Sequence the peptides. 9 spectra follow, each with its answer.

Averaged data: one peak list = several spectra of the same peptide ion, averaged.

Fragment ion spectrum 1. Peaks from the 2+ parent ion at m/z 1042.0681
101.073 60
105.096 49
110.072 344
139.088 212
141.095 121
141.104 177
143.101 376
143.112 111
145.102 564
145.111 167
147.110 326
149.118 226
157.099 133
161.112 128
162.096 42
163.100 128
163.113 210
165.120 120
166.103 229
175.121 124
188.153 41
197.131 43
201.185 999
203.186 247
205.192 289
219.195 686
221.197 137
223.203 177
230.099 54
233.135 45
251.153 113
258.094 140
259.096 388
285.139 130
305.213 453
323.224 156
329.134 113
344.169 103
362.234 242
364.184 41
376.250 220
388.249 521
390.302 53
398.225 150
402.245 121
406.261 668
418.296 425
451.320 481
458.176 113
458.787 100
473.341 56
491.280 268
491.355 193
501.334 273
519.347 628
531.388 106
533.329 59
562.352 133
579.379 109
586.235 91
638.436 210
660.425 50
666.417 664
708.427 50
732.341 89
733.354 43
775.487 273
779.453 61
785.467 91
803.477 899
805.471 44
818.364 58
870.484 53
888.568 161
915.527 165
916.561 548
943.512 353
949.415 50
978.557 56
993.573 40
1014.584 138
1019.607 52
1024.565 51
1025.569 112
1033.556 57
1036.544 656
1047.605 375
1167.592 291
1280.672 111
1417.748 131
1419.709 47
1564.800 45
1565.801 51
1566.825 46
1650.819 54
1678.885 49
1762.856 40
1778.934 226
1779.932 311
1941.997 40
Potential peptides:
1. (itraq8)-TIFHLMPC(cam)AEQK(itraq8): 0.99
Fragment matches:
- 803.477: b4
- 406.261: b1
- 666.417: b3
- 1036.544: y6
- 519.347: b2
- 916.561: b5
- 451.320: y1
- 305.213: whole tag
- 1047.605: b6
- 110.072: imm(H)
- 1167.592: y7
- 501.334: b2-H2O
- 775.487: a4
- 491.355: a2
- 888.568: a5
- 398.225: int. IFH
- 562.352: y2-NH3
- 458.176: int. PC(cam)AE
- 329.134: int. PC(cam)A
- 1280.672: y8
- 579.379: y2
- 785.467: b4-H2O
- 586.235: int. PC(cam)AEQ
- 779.453: y4
- 101.073: imm(Q)
- 1033.556: prec-NH3++
- 1019.607: a6
- 1565.801: y10 isotope
- 708.427: y3
- 1566.825: y10 2nd isotope
- 1564.800: y10

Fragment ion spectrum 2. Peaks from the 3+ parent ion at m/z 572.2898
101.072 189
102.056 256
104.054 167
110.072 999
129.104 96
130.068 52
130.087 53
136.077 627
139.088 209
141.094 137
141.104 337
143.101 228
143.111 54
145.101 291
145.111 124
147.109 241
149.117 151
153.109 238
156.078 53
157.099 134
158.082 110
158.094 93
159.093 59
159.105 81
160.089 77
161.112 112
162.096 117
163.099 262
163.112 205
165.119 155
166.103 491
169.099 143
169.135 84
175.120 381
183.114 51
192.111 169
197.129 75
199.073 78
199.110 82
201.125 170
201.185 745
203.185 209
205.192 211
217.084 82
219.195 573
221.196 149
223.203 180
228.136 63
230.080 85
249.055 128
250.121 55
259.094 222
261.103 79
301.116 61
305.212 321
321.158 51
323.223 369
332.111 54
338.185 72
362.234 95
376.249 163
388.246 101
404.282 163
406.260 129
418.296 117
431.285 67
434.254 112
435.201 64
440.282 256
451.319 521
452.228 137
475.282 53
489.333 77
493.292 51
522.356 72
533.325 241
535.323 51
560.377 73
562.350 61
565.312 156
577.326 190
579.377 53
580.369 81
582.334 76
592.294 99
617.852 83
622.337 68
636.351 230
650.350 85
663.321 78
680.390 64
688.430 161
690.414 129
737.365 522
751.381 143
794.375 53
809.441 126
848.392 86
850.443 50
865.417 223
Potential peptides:
1. (itraq8)-TSEDINDALNYR: 0.99
Fragment matches:
- 136.077: imm(Y)
- 737.365: b4
- 175.120: y1
- 305.212: whole tag
- 102.056: imm(E)
- 636.351: y5
- 865.417: y7
- 565.312: y4
- 751.381: y6
- 452.228: y3
- 406.260: b1
- 158.094: y1-NH3
- 848.392: y7-NH3
- 338.185: y2
- 622.337: b3
- 435.201: y3-NH3
- 475.282: b2-H2O
- 493.292: b2
- 321.158: y2-NH3
- 850.443: b5

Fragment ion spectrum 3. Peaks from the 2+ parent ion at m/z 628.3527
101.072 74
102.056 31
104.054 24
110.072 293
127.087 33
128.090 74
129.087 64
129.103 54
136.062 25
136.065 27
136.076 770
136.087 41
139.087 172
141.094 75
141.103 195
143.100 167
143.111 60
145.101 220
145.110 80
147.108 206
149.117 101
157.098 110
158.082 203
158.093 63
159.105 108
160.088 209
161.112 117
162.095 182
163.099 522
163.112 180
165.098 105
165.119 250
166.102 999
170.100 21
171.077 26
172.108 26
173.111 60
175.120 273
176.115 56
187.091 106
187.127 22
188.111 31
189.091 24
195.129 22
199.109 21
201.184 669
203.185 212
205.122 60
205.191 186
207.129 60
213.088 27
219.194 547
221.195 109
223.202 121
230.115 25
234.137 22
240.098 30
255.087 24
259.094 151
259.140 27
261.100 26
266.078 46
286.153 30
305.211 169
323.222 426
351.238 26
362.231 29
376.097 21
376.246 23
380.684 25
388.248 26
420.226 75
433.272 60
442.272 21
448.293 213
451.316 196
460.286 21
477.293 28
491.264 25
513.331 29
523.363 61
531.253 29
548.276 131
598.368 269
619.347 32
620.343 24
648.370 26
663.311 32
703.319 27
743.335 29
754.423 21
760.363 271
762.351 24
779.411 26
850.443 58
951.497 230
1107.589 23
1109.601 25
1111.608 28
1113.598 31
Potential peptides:
1. (itraq8)-TAMSTAITR: 0.90
Fragment matches:
- 175.120: y1
- 305.211: whole tag
- 158.093: y1-NH3
- 850.443: y8
- 619.347: prec-H2O++
- 477.293: b2
- 259.140: y2-NH3
- 779.411: y7
- 648.370: y6
- 104.054: imm(M)
- 442.272: y4-H2O
- 460.286: y4

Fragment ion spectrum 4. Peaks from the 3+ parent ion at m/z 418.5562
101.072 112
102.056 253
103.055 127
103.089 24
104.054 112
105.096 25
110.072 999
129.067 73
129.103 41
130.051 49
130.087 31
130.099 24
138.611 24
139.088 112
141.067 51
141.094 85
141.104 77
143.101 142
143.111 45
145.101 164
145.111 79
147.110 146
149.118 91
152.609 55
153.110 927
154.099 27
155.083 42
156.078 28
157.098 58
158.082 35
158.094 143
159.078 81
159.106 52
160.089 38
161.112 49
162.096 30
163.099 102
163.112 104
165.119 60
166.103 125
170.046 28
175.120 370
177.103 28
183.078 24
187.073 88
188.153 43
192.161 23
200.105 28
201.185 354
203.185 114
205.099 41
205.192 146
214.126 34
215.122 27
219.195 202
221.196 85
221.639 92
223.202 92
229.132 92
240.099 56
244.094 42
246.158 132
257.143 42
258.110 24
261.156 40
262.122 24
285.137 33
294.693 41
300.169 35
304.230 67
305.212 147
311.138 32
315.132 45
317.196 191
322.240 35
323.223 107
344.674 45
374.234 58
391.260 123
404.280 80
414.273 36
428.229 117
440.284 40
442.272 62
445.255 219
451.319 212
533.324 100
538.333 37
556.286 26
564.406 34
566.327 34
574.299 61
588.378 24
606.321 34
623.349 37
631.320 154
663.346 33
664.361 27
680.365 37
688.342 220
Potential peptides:
1. (itraq8)-NFGGEQAAR: 0.99
Fragment matches:
- 175.120: y1
- 102.056: imm(E)
- 688.342: y7
- 445.255: y4
- 317.196: y3
- 631.320: y6
- 305.212: whole tag
- 158.094: y1-NH3
- 246.158: y2
- 391.260: a1
- 428.229: y4-NH3
- 101.072: imm(Q)
- 229.132: y2-NH3
- 574.299: y5
- 344.674: y7++
- 315.132: int. GEQ
- 244.094: int. GGE
- 538.333: a2
- 623.349: b3
- 300.169: y3-NH3
- 566.327: b2
- 606.321: b3-NH3
- 663.346: b4-NH3
- 556.286: y5-H2O
- 262.122: int. FGG

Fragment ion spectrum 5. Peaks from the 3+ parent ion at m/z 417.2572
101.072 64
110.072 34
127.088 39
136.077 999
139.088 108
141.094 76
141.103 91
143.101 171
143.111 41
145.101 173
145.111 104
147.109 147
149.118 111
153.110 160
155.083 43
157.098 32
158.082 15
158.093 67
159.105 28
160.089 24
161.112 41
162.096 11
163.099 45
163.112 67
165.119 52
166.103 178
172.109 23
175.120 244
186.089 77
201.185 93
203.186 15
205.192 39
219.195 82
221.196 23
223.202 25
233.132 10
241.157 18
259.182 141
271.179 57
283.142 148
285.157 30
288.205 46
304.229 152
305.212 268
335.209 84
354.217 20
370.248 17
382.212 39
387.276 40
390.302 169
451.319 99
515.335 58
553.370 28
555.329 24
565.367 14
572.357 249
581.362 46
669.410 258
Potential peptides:
1. (itraq8)-IYPGQVLR: 0.99
Fragment matches:
- 136.077: imm(Y)
- 305.212: whole tag
- 669.410: y6
- 572.357: y5
- 175.120: y1
- 390.302: a1
- 283.142: int. PGQ
- 335.209: y6++
- 186.089: int. GQ
- 158.093: y1-NH3
- 101.072: imm(Q)
- 515.335: y4
- 271.179: y2-NH3
- 288.205: y2
- 581.362: b2
- 155.083: int. PG
- 387.276: y3
- 382.212: int. PGQV
- 127.088: int. PG-CO
- 285.157: int. GQV
- 553.370: a2
- 555.329: y5-NH3
- 370.248: y3-NH3

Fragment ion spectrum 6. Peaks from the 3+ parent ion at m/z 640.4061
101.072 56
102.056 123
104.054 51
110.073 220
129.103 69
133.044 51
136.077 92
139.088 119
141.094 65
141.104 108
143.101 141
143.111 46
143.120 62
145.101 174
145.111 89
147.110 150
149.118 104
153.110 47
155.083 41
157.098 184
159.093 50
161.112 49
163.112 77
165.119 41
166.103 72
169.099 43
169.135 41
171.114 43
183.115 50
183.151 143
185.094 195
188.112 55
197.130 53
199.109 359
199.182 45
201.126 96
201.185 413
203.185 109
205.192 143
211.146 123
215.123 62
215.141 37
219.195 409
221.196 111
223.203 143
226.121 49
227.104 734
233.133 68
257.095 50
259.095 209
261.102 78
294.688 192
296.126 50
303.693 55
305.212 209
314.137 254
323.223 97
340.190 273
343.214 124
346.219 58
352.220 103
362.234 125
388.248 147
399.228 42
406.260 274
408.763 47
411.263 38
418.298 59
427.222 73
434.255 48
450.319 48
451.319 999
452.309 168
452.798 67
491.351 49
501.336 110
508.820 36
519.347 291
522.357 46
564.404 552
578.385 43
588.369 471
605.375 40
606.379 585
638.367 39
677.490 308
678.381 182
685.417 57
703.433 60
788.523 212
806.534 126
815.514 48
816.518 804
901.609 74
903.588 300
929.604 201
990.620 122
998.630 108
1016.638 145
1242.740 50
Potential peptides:
1. (itraq8)-TISPLISPELLK(itraq8): 0.99
Fragment matches:
- 451.319: y1
- 816.518: b5
- 227.104: int. PE
- 606.379: b3
- 564.404: y2
- 588.369: b3-H2O
- 199.109: int. PE-CO
- 677.490: y3
- 903.588: y5
- 519.347: b2
- 406.260: b1
- 340.190: int. PEL
- 314.137: int. SPE
- 788.523: y4-H2O
- 305.212: whole tag
- 929.604: b6
- 185.094: int. SP
- 157.098: int. SP-CO
- 1016.638: b7
- 183.151: int. PL-CO
- 806.534: y4
- 102.056: imm(E)
- 211.146: int. PL
- 990.620: y6
- 501.336: b2-H2O
- 998.630: b7-H2O
- 201.126: int. IS
- 901.609: a6
- 427.222: int. ISPE
- 703.433: b4
- 685.417: b4-H2O
- 1242.740: b9
- 183.115: int. IS-H2O
- 296.126: int. SPE-H2O
- 491.351: a2
- 578.385: a3
- 411.263: int. ISPL

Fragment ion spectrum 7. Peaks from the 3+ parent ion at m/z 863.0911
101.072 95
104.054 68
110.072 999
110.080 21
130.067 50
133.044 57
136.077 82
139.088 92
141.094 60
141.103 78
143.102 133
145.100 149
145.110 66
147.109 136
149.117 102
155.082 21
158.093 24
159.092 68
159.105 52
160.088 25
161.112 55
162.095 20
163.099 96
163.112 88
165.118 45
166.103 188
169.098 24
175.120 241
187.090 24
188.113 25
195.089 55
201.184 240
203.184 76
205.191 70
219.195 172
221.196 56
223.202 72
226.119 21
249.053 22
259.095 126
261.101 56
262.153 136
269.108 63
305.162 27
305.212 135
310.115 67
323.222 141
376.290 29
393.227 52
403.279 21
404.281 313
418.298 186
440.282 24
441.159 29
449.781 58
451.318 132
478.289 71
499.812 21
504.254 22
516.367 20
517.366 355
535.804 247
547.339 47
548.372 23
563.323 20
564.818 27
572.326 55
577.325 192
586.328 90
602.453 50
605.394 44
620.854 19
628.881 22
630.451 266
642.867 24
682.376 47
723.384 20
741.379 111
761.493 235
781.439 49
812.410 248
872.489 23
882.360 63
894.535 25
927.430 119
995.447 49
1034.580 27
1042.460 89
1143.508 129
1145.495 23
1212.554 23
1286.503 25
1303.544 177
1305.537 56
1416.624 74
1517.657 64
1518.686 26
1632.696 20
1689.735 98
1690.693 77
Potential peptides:
1. (itraq8)-VLIMHGDTLC(cam)TDDAGYQAFR: 0.99
Fragment matches:
- 110.072: imm(H)
- 517.366: b2
- 404.281: b1
- 630.451: b3
- 812.410: y7
- 535.804: b7++
- 175.120: y1
- 761.493: b4
- 577.325: b8-H2O++
- 1303.544: y11
- 305.212: whole tag
- 1143.508: y10
- 927.430: y8
- 741.379: y6
- 1689.735: y15
- 101.072: imm(Q)
- 586.328: b8++
- 1042.460: y9
- 136.077: imm(Y)
- 1416.624: y12
- 478.289: b6++
- 104.054: imm(M)
- 310.115: int. HGD
- 1517.657: y13
- 269.108: int. MH
- 449.781: b5++
- 133.044: imm(C(cam))
- 195.089: int. HG
- 393.227: y3
- 602.453: a3
- 376.290: a1
- 441.159: int. MHGD
- 305.162: y2-NH3
- 1286.503: y11-NH3
- 158.093: y1-NH3
- 642.867: b9++
- 504.254: y4-NH3
- 1632.696: y14

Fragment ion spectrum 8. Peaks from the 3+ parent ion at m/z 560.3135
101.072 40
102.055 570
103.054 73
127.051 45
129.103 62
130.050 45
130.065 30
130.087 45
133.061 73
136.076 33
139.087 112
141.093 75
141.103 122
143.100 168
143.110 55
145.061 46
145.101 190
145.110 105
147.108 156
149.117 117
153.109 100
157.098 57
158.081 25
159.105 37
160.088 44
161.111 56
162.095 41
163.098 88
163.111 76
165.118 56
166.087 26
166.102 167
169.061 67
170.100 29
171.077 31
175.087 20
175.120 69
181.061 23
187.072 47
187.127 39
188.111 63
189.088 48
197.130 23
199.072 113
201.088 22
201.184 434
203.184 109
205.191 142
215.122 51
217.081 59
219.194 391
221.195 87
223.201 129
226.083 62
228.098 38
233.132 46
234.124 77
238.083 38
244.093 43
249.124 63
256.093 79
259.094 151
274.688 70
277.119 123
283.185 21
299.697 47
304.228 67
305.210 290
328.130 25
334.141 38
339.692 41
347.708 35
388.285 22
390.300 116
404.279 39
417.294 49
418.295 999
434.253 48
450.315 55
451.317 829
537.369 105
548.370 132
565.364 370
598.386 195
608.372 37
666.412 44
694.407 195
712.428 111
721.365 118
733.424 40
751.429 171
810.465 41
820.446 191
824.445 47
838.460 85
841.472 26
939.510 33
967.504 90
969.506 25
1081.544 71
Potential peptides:
1. (itraq8)-LFEGSENFK(itraq8): 0.99
Fragment matches:
- 418.295: b1
- 451.317: y1
- 102.055: imm(E)
- 565.364: b2
- 305.210: whole tag
- 694.407: b3
- 598.386: y2
- 820.446: b5-H2O
- 751.429: b4
- 390.300: a1
- 712.428: y3
- 537.369: a2
- 967.504: b6
- 838.460: b5
- 1081.544: b7
- 299.697: y2++
- 824.445: y4-NH3
- 666.412: a3
- 810.465: a5
- 733.424: b4-H2O
- 334.141: int. FEG
- 939.510: a6
- 841.472: y4

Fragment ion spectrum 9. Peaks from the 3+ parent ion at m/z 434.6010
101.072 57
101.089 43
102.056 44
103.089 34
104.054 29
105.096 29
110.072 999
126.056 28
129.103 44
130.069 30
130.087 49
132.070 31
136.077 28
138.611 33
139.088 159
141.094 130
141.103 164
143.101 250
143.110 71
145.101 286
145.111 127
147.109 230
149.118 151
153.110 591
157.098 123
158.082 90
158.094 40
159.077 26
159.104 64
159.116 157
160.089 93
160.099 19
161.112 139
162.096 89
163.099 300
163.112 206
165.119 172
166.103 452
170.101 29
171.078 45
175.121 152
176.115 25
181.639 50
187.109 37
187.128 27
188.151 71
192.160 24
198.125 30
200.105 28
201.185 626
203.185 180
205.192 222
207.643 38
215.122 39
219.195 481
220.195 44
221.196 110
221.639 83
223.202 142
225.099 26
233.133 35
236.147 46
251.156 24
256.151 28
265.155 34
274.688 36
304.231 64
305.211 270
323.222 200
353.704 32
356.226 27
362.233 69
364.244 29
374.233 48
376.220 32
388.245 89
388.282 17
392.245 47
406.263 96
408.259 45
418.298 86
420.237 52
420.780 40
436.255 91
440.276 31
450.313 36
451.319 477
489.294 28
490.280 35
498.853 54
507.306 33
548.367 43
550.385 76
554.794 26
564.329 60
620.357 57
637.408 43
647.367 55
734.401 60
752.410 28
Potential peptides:
1. (itraq8)-TTGTSVK(itraq8): 0.90
Fragment matches:
- 451.319: y1
- 305.211: whole tag
- 406.263: b1
- 550.385: y2
- 564.329: b3
- 734.401: b5-H2O
- 647.367: b4-H2O
- 637.408: y3
- 507.306: b2
- 489.294: b2-H2O
- 752.410: b5

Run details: Organism of origin: Escherichia coli. Fragmentation by HCD.